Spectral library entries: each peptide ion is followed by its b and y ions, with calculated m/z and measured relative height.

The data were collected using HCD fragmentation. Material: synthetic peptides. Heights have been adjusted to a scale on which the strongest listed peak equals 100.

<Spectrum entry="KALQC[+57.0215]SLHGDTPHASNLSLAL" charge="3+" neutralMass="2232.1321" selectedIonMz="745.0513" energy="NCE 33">
<data>
<peak Mz="203.139" abundance="100" ann="y2"/>
<peak Mz="132.102" abundance="83" ann="y1"/>
<peak Mz="859.407" abundance="71" ann="b16++"/>
<peak Mz="723.351" abundance="69" ann="b13++"/>
<peak Mz="758.870" abundance="48" ann="b14++"/>
<peak Mz="959.465" abundance="48" ann="b18++"/>
<peak Mz="915.949" abundance="44" ann="b17++"/>
<peak Mz="801.429" abundance="35" ann="b7"/>
<peak Mz="802.386" abundance="31" ann="b15++"/>
<peak Mz="469.747" abundance="21" ann="b8++"/>
<peak Mz="1110.536" abundance="21" ann="b10"/>
<peak Mz="555.772" abundance="19" ann="b10++"/>
<peak Mz="938.488" abundance="19" ann="b8"/>
<peak Mz="606.296" abundance="17" ann="b11++"/>
<peak Mz="654.822" abundance="15" ann="b12++"/>
<peak Mz="313.223" abundance="13" ann="b3"/>
<peak Mz="1211.584" abundance="13" ann="b11"/>
<peak Mz="200.139" abundance="12" ann="b2"/>
<peak Mz="688.345" abundance="10" ann="b6"/>
<peak Mz="1016.007" abundance="10" ann="b19++"/>
<peak Mz="316.223" abundance="6" ann="y3"/>
<peak Mz="441.282" abundance="6" ann="b4"/>
<peak Mz="601.313" abundance="6" ann="b5"/>
<peak Mz="1051.526" abundance="6" ann="b20++"/>
<peak Mz="498.258" abundance="4" ann="b9++"/>
</data>
</Spectrum>

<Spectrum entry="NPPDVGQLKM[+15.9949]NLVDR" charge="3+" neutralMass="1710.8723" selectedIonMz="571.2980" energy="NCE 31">
<data>
<peak Mz="750.896" abundance="100" ann="y13++"/>
<peak Mz="702.369" abundance="25" ann="y12++"/>
<peak Mz="644.856" abundance="24" ann="y11++"/>
<peak Mz="595.322" abundance="23" ann="y10++"/>
<peak Mz="175.119" abundance="13" ann="y1"/>
<peak Mz="763.377" abundance="13" ann="y6"/>
<peak Mz="212.103" abundance="10" ann="b2"/>
<peak Mz="389.214" abundance="10" ann="y3"/>
<peak Mz="616.341" abundance="9" ann="y5"/>
<peak Mz="502.298" abundance="5" ann="y4"/>
<peak Mz="891.472" abundance="5" ann="y7"/>
<peak Mz="290.146" abundance="4" ann="y2"/>
<peak Mz="446.239" abundance="4" ann="y7++"/>
<peak Mz="799.422" abundance="4" ann="y14++"/>
<peak Mz="382.192" abundance="3" ann="y6++"/>
<peak Mz="502.781" abundance="3" ann="y8++"/>
<peak Mz="1004.556" abundance="3" ann="y8"/>
</data>
</Spectrum>

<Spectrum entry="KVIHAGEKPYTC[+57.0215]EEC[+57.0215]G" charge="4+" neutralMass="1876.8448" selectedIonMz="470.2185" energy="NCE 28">
<data>
<peak Mz="548.268" abundance="100" ann="b14+++"/>
<peak Mz="505.254" abundance="94" ann="b13+++"/>
<peak Mz="757.377" abundance="87" ann="b13++"/>
<peak Mz="236.070" abundance="65" ann="y2"/>
<peak Mz="462.240" abundance="40" ann="b12+++"/>
<peak Mz="692.856" abundance="37" ann="b12++"/>
<peak Mz="821.898" abundance="34" ann="b14++"/>
<peak Mz="612.840" abundance="24" ann="b11++"/>
<peak Mz="478.314" abundance="13" ann="b4"/>
<peak Mz="562.317" abundance="9" ann="b10++"/>
<peak Mz="408.896" abundance="8" ann="b11+++"/>
<peak Mz="735.415" abundance="7" ann="b7"/>
<peak Mz="341.255" abundance="6" ann="b3"/>
<peak Mz="275.179" abundance="5" ann="b5++"/>
<peak Mz="368.211" abundance="5" ann="b7++"/>
<peak Mz="549.351" abundance="5" ann="b5"/>
<peak Mz="239.660" abundance="4" ann="b4++"/>
<peak Mz="863.510" abundance="3" ann="b8"/>
<peak Mz="228.171" abundance="2" ann="b2"/>
</data>
</Spectrum>

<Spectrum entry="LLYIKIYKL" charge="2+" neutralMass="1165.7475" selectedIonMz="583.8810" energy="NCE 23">
<data>
<peak Mz="940.587" abundance="100" ann="y7"/>
<peak Mz="470.797" abundance="70" ann="y7++"/>
<peak Mz="227.175" abundance="66" ann="b2"/>
<peak Mz="527.339" abundance="47" ann="y8++"/>
<peak Mz="518.334" abundance="29" ann="b8++"/>
<peak Mz="777.523" abundance="26" ann="y6"/>
<peak Mz="664.439" abundance="23" ann="y5"/>
<peak Mz="390.239" abundance="20" ann="b3"/>
<peak Mz="907.565" abundance="17" ann="b7"/>
<peak Mz="260.197" abundance="11" ann="y2"/>
<peak Mz="1053.671" abundance="11" ann="y8"/>
<peak Mz="132.102" abundance="10" ann="y1"/>
<peak Mz="744.502" abundance="10" ann="b6"/>
<peak Mz="503.323" abundance="8" ann="b4"/>
<peak Mz="536.344" abundance="8" ann="y4"/>
<peak Mz="423.260" abundance="6" ann="y3"/>
<peak Mz="1035.660" abundance="4" ann="b8"/>
<peak Mz="631.418" abundance="2" ann="b5"/>
</data>
</Spectrum>

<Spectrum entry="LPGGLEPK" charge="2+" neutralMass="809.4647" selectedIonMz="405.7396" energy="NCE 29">
<data>
<peak Mz="349.198" abundance="100" ann="y7++"/>
<peak Mz="600.335" abundance="29" ann="y6"/>
<peak Mz="244.166" abundance="26" ann="y2"/>
<peak Mz="697.388" abundance="21" ann="y7"/>
<peak Mz="325.187" abundance="4" ann="b4"/>
<peak Mz="543.314" abundance="4" ann="y5"/>
<peak Mz="211.144" abundance="3" ann="b2"/>
<peak Mz="147.113" abundance="2" ann="y1"/>
<peak Mz="567.314" abundance="2" ann="b6"/>
</data>
</Spectrum>

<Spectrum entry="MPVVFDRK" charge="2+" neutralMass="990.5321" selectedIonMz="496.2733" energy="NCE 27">
<data>
<peak Mz="430.753" abundance="100" ann="y7++"/>
<peak Mz="664.378" abundance="37" ann="y5"/>
<peak Mz="763.446" abundance="28" ann="y6"/>
<peak Mz="860.499" abundance="28" ann="y7"/>
<peak Mz="565.309" abundance="25" ann="y4"/>
<peak Mz="328.169" abundance="22" ann="b3"/>
<peak Mz="229.101" abundance="9" ann="b2"/>
<peak Mz="303.214" abundance="8" ann="y2"/>
<peak Mz="382.227" abundance="8" ann="y6++"/>
<peak Mz="427.237" abundance="6" ann="b4"/>
<peak Mz="418.241" abundance="4" ann="y3"/>
<peak Mz="689.333" abundance="3" ann="b6"/>
<peak Mz="147.113" abundance="2" ann="y1"/>
<peak Mz="332.692" abundance="1" ann="y5++"/>
</data>
</Spectrum>

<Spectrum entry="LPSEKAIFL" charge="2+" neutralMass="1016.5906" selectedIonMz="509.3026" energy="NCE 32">
<data>
<peak Mz="452.761" abundance="100" ann="y8++"/>
<peak Mz="626.351" abundance="47" ann="b6"/>
<peak Mz="279.170" abundance="38" ann="y2"/>
<peak Mz="807.461" abundance="30" ann="y7"/>
<peak Mz="132.102" abundance="20" ann="y1"/>
<peak Mz="904.514" abundance="20" ann="y8"/>
<peak Mz="739.435" abundance="19" ann="b7"/>
<peak Mz="211.144" abundance="10" ann="b2"/>
<peak Mz="886.503" abundance="9" ann="b8"/>
<peak Mz="720.429" abundance="7" ann="y6"/>
<peak Mz="591.386" abundance="6" ann="y5"/>
<peak Mz="443.755" abundance="5" ann="b8++"/>
<peak Mz="555.314" abundance="4" ann="b5"/>
<peak Mz="370.221" abundance="2" ann="b7++"/>
<peak Mz="427.219" abundance="2" ann="b4"/>
<peak Mz="298.176" abundance="1" ann="b3"/>
</data>
</Spectrum>

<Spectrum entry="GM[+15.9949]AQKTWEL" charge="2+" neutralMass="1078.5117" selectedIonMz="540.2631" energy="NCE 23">
<data>
<peak Mz="875.462" abundance="100" ann="y7"/>
<peak Mz="819.382" abundance="83" ann="b7"/>
<peak Mz="948.424" abundance="82" ann="b8"/>
<peak Mz="474.716" abundance="75" ann="b8++"/>
<peak Mz="205.064" abundance="54" ann="b2"/>
<peak Mz="132.102" abundance="50" ann="y1"/>
<peak Mz="261.145" abundance="26" ann="y2"/>
<peak Mz="804.425" abundance="23" ann="y6"/>
<peak Mz="633.302" abundance="21" ann="b6"/>
<peak Mz="676.366" abundance="19" ann="y5"/>
<peak Mz="276.101" abundance="18" ann="b3"/>
<peak Mz="404.160" abundance="15" ann="b4"/>
<peak Mz="410.195" abundance="14" ann="b7++"/>
<peak Mz="532.255" abundance="9" ann="b5"/>
<peak Mz="447.224" abundance="8" ann="y3"/>
<peak Mz="511.752" abundance="6" ann="y8++"/>
<peak Mz="438.235" abundance="4" ann="y7++"/>
<peak Mz="548.271" abundance="4" ann="y4"/>
</data>
</Spectrum>

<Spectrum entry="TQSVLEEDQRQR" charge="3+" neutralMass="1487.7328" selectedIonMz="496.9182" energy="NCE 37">
<data>
<peak Mz="630.321" abundance="100" ann="y10++"/>
<peak Mz="294.172" abundance="59" ann="y4++"/>
<peak Mz="537.270" abundance="38" ann="y8++"/>
<peak Mz="230.114" abundance="23" ann="b2"/>
<peak Mz="586.805" abundance="19" ann="y9++"/>
<peak Mz="480.728" abundance="16" ann="y7++"/>
<peak Mz="416.214" abundance="12" ann="b4"/>
<peak Mz="175.119" abundance="9" ann="y1"/>
<peak Mz="303.178" abundance="7" ann="y2"/>
<peak Mz="351.686" abundance="7" ann="y5++"/>
<peak Mz="694.350" abundance="5" ann="y11++"/>
<peak Mz="317.146" abundance="4" ann="b3"/>
</data>
</Spectrum>

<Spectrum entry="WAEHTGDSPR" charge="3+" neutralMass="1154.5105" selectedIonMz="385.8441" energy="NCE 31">
<data>
<peak Mz="359.204" abundance="100" ann="y3"/>
<peak Mz="531.252" abundance="96" ann="y5"/>
<peak Mz="632.300" abundance="96" ann="y6"/>
<peak Mz="385.183" abundance="49" ann="y7++"/>
<peak Mz="272.172" abundance="27" ann="y2"/>
<peak Mz="474.231" abundance="23" ann="y4"/>
<peak Mz="175.119" abundance="22" ann="y1"/>
<peak Mz="485.223" abundance="19" ann="y9++"/>
<peak Mz="769.359" abundance="15" ann="y7"/>
<peak Mz="449.704" abundance="5" ann="y8++"/>
<peak Mz="136.589" abundance="2" ann="y2++"/>
<peak Mz="316.654" abundance="2" ann="y6++"/>
<peak Mz="180.106" abundance="1" ann="y3++"/>
<peak Mz="258.124" abundance="1" ann="b2"/>
</data>
</Spectrum>

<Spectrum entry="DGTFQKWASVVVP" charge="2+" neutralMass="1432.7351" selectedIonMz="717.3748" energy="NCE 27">
<data>
<peak Mz="116.071" abundance="100" ann="y1"/>
<peak Mz="1120.542" abundance="100" ann="b10"/>
<peak Mz="1219.611" abundance="85" ann="b11"/>
<peak Mz="215.139" abundance="63" ann="y2"/>
<peak Mz="560.775" abundance="56" ann="b10++"/>
<peak Mz="610.309" abundance="51" ann="b11++"/>
<peak Mz="1021.474" abundance="44" ann="b9"/>
<peak Mz="511.241" abundance="32" ann="b9++"/>
<peak Mz="1318.679" abundance="29" ann="b12"/>
<peak Mz="934.442" abundance="19" ann="b8"/>
<peak Mz="549.230" abundance="13" ann="b5"/>
<peak Mz="863.405" abundance="10" ann="b7"/>
<peak Mz="467.725" abundance="9" ann="b8++"/>
<peak Mz="274.103" abundance="7" ann="b3"/>
<peak Mz="677.325" abundance="7" ann="b6"/>
<peak Mz="659.843" abundance="6" ann="b12++"/>
<peak Mz="421.172" abundance="3" ann="b4"/>
</data>
</Spectrum>

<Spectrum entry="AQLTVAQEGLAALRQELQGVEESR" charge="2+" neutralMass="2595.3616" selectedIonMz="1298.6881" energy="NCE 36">
<data>
<peak Mz="878.471" abundance="100" ann="y16++"/>
<peak Mz="200.103" abundance="90" ann="b2"/>
<peak Mz="262.151" abundance="81" ann="y2"/>
<peak Mz="175.119" abundance="50" ann="y1"/>
<peak Mz="391.194" abundance="33" ann="y3"/>
<peak Mz="917.469" abundance="33" ann="y8"/>
<peak Mz="676.326" abundance="29" ann="y6"/>
<peak Mz="414.235" abundance="27" ann="b4"/>
<peak Mz="313.187" abundance="26" ann="b3"/>
<peak Mz="1174.570" abundance="20" ann="y10"/>
<peak Mz="520.236" abundance="19" ann="y4"/>
<peak Mz="804.385" abundance="9" ann="y7"/>
<peak Mz="1046.511" abundance="7" ann="y9"/>
<peak Mz="1679.907" abundance="7" ann="b16"/>
<peak Mz="1092.074" abundance="6" ann="y20++"/>
<peak Mz="757.900" abundance="5" ann="y13++"/>
<peak Mz="841.441" abundance="5" ann="b8"/>
</data>
</Spectrum>

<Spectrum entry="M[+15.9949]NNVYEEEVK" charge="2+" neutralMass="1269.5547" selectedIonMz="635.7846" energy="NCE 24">
<data>
<peak Mz="796.372" abundance="100" ann="y6"/>
<peak Mz="475.197" abundance="39" ann="b4"/>
<peak Mz="895.441" abundance="35" ann="y7"/>
<peak Mz="262.086" abundance="34" ann="b2"/>
<peak Mz="1009.484" abundance="31" ann="y8"/>
<peak Mz="633.309" abundance="28" ann="y5"/>
<peak Mz="376.129" abundance="21" ann="b3"/>
<peak Mz="504.266" abundance="14" ann="y4"/>
<peak Mz="246.181" abundance="13" ann="y2"/>
<peak Mz="147.113" abundance="12" ann="y1"/>
<peak Mz="1123.527" abundance="10" ann="y9"/>
<peak Mz="375.224" abundance="7" ann="y3"/>
<peak Mz="638.260" abundance="6" ann="b5"/>
<peak Mz="1025.388" abundance="4" ann="b8"/>
<peak Mz="767.303" abundance="2" ann="b6"/>
</data>
</Spectrum>

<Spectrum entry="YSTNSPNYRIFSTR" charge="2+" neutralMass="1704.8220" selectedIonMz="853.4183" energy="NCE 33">
<data>
<peak Mz="175.119" abundance="100" ann="y1"/>
<peak Mz="577.309" abundance="49" ann="y9++"/>
<peak Mz="623.351" abundance="40" ann="y5"/>
<peak Mz="510.267" abundance="33" ann="y4"/>
<peak Mz="771.887" abundance="31" ann="y13++"/>
<peak Mz="1531.718" abundance="28" ann="b13"/>
<peak Mz="728.371" abundance="21" ann="y12++"/>
<peak Mz="620.825" abundance="19" ann="y10++"/>
<peak Mz="276.167" abundance="18" ann="y2"/>
<peak Mz="363.199" abundance="17" ann="y3"/>
<peak Mz="553.225" abundance="17" ann="b5"/>
<peak Mz="1083.485" abundance="17" ann="b9"/>
<peak Mz="1196.569" abundance="15" ann="b10"/>
<peak Mz="1343.638" abundance="14" ann="b11"/>
<peak Mz="1430.670" abundance="12" ann="b12"/>
<peak Mz="677.847" abundance="11" ann="y11++"/>
</data>
</Spectrum>